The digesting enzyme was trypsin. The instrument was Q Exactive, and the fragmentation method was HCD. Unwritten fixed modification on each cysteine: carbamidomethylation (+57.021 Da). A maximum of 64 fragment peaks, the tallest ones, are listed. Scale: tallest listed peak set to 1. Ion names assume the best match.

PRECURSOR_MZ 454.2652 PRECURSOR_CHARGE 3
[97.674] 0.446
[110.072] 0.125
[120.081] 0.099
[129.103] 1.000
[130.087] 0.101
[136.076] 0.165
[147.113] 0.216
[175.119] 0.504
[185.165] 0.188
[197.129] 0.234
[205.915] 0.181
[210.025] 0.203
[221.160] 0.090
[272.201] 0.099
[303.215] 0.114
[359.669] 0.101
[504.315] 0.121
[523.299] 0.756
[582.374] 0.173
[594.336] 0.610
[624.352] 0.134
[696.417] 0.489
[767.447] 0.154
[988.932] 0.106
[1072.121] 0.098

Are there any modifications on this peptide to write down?
No.

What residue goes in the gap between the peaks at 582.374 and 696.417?
Gap: 114.043 | Match: asparagine (N) | Residue mass: 114.043

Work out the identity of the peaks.
immonium Y at 136.076 | y1 at 175.119 | a2 at 185.165 | y2 at 303.215 | y4 at 523.299 | b5 at 582.374 | y5 at 594.336 | y11^2+ at 624.352 | b6 at 696.417 | b7 at 767.447

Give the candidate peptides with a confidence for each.
IVRVNNAAGYKR (very strong, 99%)

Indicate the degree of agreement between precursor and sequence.
Error in ppm: +0.2 (calculated m/z 454.2651).

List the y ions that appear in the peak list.
y1, y2, y4, y5 and y11.

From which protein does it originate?
Pentacotripeptide-repeat region of PRORP domain-containing protein (LtaPh_2017200, A0A640KET7, Leishmania tarentolae), residues 611 to 622; it is shared, with other genes numbering 4.